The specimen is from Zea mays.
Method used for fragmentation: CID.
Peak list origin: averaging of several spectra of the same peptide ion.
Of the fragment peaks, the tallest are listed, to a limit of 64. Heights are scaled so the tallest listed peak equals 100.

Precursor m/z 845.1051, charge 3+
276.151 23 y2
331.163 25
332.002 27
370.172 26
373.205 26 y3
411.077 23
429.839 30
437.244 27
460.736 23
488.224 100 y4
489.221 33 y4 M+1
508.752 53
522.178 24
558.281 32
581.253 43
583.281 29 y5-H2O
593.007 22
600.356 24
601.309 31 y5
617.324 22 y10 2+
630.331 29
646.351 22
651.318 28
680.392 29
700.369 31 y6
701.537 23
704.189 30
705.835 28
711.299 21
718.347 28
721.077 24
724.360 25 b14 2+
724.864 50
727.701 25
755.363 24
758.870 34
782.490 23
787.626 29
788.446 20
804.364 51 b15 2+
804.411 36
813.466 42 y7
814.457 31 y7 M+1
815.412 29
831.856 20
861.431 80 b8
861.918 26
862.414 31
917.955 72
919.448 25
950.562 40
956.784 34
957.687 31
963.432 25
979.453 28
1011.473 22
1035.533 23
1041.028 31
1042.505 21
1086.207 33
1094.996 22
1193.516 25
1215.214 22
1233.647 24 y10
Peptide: DVHLDPLAGPVDAFC[Carbamidomethyl]LLVLDPEK, probability 90%
Molecular formula: C115H181N27O35S; Calculated monoisotopic mass: 2532.2934 Da; Explained intensity: 28%; Cleavages seen: 10 of 22